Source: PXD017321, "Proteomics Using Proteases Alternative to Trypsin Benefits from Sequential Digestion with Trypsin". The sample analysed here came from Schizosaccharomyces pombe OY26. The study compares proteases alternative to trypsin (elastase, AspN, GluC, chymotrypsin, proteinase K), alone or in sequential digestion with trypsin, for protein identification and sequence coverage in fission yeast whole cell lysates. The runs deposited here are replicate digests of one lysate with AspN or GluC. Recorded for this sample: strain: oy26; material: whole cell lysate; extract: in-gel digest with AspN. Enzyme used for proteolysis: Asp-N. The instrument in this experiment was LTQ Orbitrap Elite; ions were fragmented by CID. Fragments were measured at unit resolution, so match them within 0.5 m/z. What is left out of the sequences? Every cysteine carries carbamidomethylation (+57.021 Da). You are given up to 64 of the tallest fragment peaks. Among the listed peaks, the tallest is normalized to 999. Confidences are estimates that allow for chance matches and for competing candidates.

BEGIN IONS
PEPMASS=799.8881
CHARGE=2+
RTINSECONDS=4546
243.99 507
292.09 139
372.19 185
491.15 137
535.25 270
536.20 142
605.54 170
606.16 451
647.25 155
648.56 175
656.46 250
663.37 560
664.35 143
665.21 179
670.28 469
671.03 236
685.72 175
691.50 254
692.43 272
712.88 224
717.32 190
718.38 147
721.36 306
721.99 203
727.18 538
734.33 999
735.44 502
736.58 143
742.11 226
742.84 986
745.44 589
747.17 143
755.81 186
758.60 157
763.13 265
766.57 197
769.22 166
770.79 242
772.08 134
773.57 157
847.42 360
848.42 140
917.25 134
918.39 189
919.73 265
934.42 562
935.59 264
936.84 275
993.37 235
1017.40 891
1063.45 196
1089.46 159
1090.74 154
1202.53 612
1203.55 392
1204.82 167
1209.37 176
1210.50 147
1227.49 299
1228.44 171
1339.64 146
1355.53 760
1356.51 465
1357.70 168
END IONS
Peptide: DTGDFESIAKYKPQ, 99%
Monoisotopic mass: 1597.7624 Da
Mass error: -0.5 ppm
Matched intensity: 45%
Backbone bonds with an ion: 9 of 13
Protein: Transaldolase (tal1, O42700)
Taxon: Schizosaccharomyces pombe
Precursor neutral mass: 1597.762 Da
Marked peaks: y6 (734.33); y13++ (742.84); b12 (1355.53); y8 (934.42); y5 or y11++ (663.37); y2 (243.99); y6 13C (735.44); b12 13C (1356.51); y10++ (606.16); y7 (847.42); b11 (1227.49); y4 (535.25); y8 13C (935.59); y9 (1063.45); y6-NH3 (717.32); b9-H2O (918.39); y3 (372.19); b6 (665.21); b11-H2O (1209.37); b11 13C (1228.44); b6-H2O (647.25); y7 13C (848.42)